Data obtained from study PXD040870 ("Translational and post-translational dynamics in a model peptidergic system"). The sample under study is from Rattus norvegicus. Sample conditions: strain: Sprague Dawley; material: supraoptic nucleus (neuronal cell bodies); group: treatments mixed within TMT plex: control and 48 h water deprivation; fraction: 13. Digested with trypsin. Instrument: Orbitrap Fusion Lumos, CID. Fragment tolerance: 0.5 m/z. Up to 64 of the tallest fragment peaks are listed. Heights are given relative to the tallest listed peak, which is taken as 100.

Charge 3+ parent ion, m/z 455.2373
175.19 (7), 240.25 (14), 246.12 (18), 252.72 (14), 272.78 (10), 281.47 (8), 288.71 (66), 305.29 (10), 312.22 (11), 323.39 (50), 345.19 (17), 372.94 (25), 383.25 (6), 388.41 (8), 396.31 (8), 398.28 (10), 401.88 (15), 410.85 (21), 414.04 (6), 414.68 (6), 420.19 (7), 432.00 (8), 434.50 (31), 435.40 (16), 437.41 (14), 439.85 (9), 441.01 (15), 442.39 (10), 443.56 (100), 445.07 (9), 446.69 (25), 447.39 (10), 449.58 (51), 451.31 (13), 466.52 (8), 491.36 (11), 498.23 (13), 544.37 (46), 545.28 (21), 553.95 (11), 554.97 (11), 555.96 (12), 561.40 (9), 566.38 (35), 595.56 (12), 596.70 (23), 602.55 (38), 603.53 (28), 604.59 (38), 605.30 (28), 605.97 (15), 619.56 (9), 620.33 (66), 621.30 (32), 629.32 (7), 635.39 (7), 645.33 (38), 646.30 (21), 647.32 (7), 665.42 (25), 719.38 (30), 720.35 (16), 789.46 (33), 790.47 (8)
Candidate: [TMTpro]-EGEVTTMHR
Estimated probability: 99%
Other contenders: none
Modified residues: a TMTpro tag on the N-terminus | Chemical formula: C50[13C]7H95N15[15N]2O19S | Calculated monoisotopic mass: 1362.6886 Da | Matched intensity: 48% | Backbone bonds with an ion: 8 of 8 | From protein: ATP-dependent RNA helicase SUPV3L1, mitochondrial (Supv3l1, Q5EBA1) | Taxon: Rattus norvegicus | Residues the ladder does not order: none
Marked peaks: 443.56 (y3), 620.33 (b3), 449.58 (parent-H2O+++), 323.39 (y5++), 544.37 (y4), 645.33 (y5), 621.30 (b3 M+1), 434.50 (b1), 719.38 (b4), 372.94 (y6++), 410.85 (b5++), 545.28 (y4 M+1), 646.30 (y5 M+1), 720.35 (b4 M+1), 401.88 (b5-H2O++), 437.41 (y7++), 595.56 (b8++), 312.22 (y2), 491.36 (b2), 272.78 (y4++), 175.19 (y1)